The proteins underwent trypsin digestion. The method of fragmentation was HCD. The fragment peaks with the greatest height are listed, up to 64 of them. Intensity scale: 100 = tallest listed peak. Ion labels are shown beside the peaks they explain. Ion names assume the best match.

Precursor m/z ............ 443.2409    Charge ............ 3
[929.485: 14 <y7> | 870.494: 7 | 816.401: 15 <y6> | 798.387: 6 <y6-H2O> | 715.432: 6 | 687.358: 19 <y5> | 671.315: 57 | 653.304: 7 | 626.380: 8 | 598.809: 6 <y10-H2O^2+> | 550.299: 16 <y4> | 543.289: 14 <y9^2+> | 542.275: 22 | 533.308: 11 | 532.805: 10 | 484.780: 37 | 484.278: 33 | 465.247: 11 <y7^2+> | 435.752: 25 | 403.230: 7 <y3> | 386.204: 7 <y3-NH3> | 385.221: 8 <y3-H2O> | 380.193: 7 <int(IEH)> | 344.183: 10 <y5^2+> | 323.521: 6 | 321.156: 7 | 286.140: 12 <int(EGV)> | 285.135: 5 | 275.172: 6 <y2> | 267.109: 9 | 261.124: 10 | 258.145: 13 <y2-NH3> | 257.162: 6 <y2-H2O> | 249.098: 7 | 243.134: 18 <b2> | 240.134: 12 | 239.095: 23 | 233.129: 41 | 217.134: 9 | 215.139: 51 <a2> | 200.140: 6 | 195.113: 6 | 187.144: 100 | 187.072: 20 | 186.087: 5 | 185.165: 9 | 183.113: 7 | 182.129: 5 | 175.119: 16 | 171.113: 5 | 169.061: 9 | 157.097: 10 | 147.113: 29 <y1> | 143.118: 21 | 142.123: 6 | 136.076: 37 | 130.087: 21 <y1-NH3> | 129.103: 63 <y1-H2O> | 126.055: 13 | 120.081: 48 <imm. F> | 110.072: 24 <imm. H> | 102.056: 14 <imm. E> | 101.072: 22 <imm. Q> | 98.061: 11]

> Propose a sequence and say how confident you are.
1. IEGVIEHFQQK (high, 99%)

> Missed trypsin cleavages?
None present.

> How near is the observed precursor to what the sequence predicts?
The m/z calculates to 443.2383, so the error is +5.8 ppm.

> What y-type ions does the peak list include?
y1, y2, y3, y4, y5, y6, y7 and y9.